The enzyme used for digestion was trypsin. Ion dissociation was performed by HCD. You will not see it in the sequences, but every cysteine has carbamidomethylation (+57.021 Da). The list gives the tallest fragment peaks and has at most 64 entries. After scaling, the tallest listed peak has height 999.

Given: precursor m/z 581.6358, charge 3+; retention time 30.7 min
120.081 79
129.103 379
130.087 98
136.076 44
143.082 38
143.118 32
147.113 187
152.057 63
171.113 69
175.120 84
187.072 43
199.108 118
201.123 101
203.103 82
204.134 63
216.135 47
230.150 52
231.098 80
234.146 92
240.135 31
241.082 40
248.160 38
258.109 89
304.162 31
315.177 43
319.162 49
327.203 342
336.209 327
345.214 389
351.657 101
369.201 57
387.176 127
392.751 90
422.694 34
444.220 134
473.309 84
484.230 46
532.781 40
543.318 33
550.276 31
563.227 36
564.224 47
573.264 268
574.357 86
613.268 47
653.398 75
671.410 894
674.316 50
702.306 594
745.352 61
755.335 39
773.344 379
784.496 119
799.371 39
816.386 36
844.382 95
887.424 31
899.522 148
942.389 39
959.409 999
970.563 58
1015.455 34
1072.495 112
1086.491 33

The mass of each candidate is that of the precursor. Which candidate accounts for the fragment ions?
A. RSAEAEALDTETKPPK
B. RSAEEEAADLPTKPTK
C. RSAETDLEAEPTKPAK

B, RSAEEEAADLPTKPTK. For the b and y ions, the match counts are 4 for A, 22 for B and 3 for C.

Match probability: 99%
Peak assignments:
959.41 b9
671.41 y6
702.31 b6
345.21 y3
773.34 b7
129.10 y1-H2O
327.20 y3-H2O
336.21 y6++
573.26 b5
147.11 y1
899.52 y8
444.22 b4
387.18 b7++
784.50 y7
199.11 int PT
1072.50 b10
351.66 b6++
130.09 y1-NH3
844.38 b8
392.75 y7++
258.11 int AAD
574.36 y5
473.31 y4
653.40 y6-H2O
171.11 int PT-CO
745.35 a7
970.56 y9
230.15 y2-H2O
674.32 a6
187.07 int AD
315.18 b3
755.34 b7-H2O
942.39 b9-NH3
143.08 int AA
248.16 y2
816.39 a8
422.69 b8++